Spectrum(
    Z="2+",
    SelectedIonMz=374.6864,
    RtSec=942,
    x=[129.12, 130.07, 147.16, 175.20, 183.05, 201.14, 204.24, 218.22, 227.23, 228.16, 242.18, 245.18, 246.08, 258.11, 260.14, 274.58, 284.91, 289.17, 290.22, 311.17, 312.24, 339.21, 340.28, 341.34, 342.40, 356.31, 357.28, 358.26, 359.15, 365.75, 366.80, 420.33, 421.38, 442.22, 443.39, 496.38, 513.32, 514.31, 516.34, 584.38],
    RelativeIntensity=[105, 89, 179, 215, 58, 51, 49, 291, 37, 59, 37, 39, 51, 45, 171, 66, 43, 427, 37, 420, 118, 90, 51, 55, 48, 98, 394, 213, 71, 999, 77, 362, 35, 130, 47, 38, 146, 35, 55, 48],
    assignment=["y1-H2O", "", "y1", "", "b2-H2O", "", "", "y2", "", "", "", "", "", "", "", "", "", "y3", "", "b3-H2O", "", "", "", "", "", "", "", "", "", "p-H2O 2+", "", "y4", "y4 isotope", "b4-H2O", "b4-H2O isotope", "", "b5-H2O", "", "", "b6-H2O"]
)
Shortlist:
* EAQMAAK (near certain)
Molecular formula: C30H53N9O11S; Calculated mass: 747.3585 Da; Matched intensity: 58%; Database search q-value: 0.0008; Species: Homo sapiens

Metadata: Derived from Homo sapiens. Sample conditions: material: cerebral cortex; time: prenatal. The protein sample was treated with trypsin for digestion. Mass spectrometer: LTQ Orbitrap Velos. Fragmentation method: CID. Fragment tolerance: 0.5 m/z.